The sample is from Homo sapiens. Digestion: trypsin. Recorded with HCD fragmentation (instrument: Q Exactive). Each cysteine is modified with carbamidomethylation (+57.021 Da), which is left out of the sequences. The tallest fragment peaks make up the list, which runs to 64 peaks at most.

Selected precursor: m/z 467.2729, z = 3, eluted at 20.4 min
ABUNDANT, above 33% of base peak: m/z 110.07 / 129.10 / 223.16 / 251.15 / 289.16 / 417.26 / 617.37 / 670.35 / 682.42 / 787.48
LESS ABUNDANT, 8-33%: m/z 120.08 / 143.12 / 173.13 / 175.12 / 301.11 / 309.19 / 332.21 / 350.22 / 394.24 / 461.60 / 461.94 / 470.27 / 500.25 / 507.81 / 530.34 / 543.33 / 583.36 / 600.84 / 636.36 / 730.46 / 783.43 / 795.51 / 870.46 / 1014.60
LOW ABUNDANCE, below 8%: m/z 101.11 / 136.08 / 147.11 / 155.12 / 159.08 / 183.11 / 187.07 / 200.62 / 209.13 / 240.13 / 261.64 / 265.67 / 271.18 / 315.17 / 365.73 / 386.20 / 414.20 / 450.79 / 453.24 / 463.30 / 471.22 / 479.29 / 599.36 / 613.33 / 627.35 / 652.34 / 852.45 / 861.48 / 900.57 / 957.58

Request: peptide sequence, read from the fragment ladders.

The 3+ precursor at m/z 467.2729 corresponds to a neutral mass of 1398.797 Da.

y fragments, read from the C-terminus, starting with one water and one proton (19.018):
y1 175.12: +156.10 = R
y(n) 289.16: +114.04 = a mass that would fit N, or G + G
y(n) 417.26: +128.10 = K
y(n) 530.34: +113.08 = L/I
y(n) 617.37: +87.03 = S
y(n) 730.46: +113.09 = L/I
y(n) 787.48: +57.02 = G
y(n) 900.57: +113.09 = L/I
y(n) 957.58: +57.01 = G
y(n) 1014.60: +57.02 = G
Delta mass, final y ion to intact peptide (MH+): 385.20 = an unassigned stretch

Here is the b series, read from the N-terminus and starting from a proton (1.007):
b(n) 315.17: +314.16 = a gap (could be K + W, in either order)
b(n) 386.20: +71.03 = A
b(n) 500.25: +114.05 = a mass that would fit N, or G + G
b(n) 613.33: +113.08 = L/I
b(n) 670.35: +57.02 = G
b(n) 783.43: +113.08 = L/I
b(n) 870.46: +87.03 = S

So far the sequence reads <gap 314.16>AGGLGLSLK<gap 114.04>R, with masses in place of the unread parts. Read L as L or I.

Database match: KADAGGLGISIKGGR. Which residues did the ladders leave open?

- KAD: calculated 314.159, observed 314.16
- GG: calculated 114.043, observed 114.04
The peptide's calculated mass is 1398.794 Da.

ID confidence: 99%
Peak identities:
y1	175.12
y3	289.16
y4	417.26
y4 2+	209.13
y5	530.34
y5 2+	265.67
y6	617.37
y6 2+	309.19
y7	730.46
y7 2+	365.73
y8	787.48
y8 2+	394.24
y9	900.57
y9 2+	450.79
y10	957.58
y10 2+	479.29
y11	1014.60
y11 2+	507.81
y12 2+	543.33
y13 2+	600.84
y14 2+	636.36
b3	315.17
b4	386.20
b6	500.25
b7	613.33
b8	670.35
b9	783.43
b10	870.46
y4-NH3 2+	200.62
y6-H2O	599.36
y14-H2O 2+	627.35
b2-NH3	183.11
b8-H2O	652.34
b10-H2O	852.45
a1	101.11
precursor-NH3 3+	461.60
internal AD-CO	159.08
internal AD	187.07
internal DAGG	301.11
Another precursor seems to contribute: HLVLPPTR (2+), giving b2 251.15, b3 350.22, b4 463.30, y4 470.27, y5 583.36, y6 682.42, y7 795.51